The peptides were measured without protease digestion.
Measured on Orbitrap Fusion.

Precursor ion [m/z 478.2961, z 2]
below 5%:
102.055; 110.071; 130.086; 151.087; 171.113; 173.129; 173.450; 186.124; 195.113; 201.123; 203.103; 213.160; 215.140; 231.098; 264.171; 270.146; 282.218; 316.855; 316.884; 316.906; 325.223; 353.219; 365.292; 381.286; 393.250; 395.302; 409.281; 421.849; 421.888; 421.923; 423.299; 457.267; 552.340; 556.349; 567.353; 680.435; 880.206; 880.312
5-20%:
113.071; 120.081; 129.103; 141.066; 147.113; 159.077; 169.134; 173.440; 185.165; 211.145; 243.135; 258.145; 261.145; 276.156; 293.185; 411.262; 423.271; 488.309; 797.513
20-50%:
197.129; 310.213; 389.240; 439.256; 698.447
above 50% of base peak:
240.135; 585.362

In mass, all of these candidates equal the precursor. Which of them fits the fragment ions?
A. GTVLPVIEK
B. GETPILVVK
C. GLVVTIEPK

A, i.e. GTVLPVIEK.

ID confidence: 0.99
Peaks accounted for:
immonium E: 102.06
y1-H2O: 129.10
y1-NH3: 130.09
b2-H2O: 141.07
y1: 147.11
b2: 159.08
internal-PV-CO: 169.13
internal-TV-CO: 173.13
internal-VL-CO: 185.17
internal-PV: 197.13
internal-TV: 201.12
internal-LP: 211.15
internal-VL: 213.16
internal-IE-CO: 215.14
b3-H2O: 240.14
internal-IE: 243.14
b3: 258.15
y2: 276.16
y5++: 293.19
internal-VLP: 310.21
b4-H2O: 353.22
y3: 389.24
internal-VLPV: 409.28
internal-TVLP: 411.26
internal-LPVI: 423.30
internal-PVIE: 439.26
y4: 488.31
b6: 567.35
y5: 585.36
b7: 680.44
y6: 698.45
y7: 797.51